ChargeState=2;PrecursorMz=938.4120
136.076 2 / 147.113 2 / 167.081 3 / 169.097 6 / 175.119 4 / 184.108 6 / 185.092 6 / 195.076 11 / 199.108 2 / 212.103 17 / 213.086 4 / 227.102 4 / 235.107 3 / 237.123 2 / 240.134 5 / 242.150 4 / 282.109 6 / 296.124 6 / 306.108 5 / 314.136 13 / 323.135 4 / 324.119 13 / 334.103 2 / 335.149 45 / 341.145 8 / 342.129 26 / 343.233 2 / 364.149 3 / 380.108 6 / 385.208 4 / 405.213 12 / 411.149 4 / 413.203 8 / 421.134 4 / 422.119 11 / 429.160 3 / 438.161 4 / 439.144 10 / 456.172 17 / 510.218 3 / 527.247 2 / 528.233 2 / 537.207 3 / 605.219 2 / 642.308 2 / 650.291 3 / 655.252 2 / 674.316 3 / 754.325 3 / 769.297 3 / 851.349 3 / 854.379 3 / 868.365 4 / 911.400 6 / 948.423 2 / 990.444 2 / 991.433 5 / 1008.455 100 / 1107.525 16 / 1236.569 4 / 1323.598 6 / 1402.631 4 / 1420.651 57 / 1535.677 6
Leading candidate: NPEDPSEVPGGFLSDC[Carbamidomethyl]R - 99%
Modified residues: carbamidomethylation on C16; Calculated monoisotopic mass: 1874.8105 Da; Mass error: -0.6 ppm; Share of listed intensity explained: 83%; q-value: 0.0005; Neutral mass: 1874.809 Da; Stretches of unproven order: N1-P2, G11-F12, S14-D15
Matched peaks: int. PS-H2O (167.081) | y1 (175.119) | a2 (184.108) | int. PS (185.092) | b2-NH3 (195.076) | int. PE-CO (199.108) | b2 (212.103) | int. DP (213.086) | int. PE (227.102) | int. PSE-H2O (296.124) | int. PSE (314.136) | b3-H2O (323.135) | b3-NH3 (324.119) | y2 (335.149) | b3 (341.145) | int. PED (342.129) | int. GFLS (405.213) | int. PSEV (413.203) | int. EDPS (429.160) | b4-H2O (438.161) | b4-NH3 (439.144) | b4 (456.172) | y4 (537.207) | y5 (650.291) | int. PEDPSE (655.252) | b7 (769.297) | y7 (854.379) | b8 (868.365) | y8 (911.400) | y9-H2O (990.444) | y9-NH3 (991.433) | y9 (1008.455) | y10 (1107.525) | y11 (1236.569) | y12 (1323.598) | y13-H2O (1402.631) | y13 (1420.651) | y14 (1535.677)

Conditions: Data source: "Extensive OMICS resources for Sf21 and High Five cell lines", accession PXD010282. The study's record names Spodoptera frugiperda and Trichoplusia ni. Sample details: strain: Sf21; material: cells; extract: tryptic peptides, high pH reversed-phase prefractionated; method: MaxQuant Andromeda peak list, HCD FTMS. The protease here was trypsin. Fragments with a clear isotope pattern were recalculated as singly charged ions.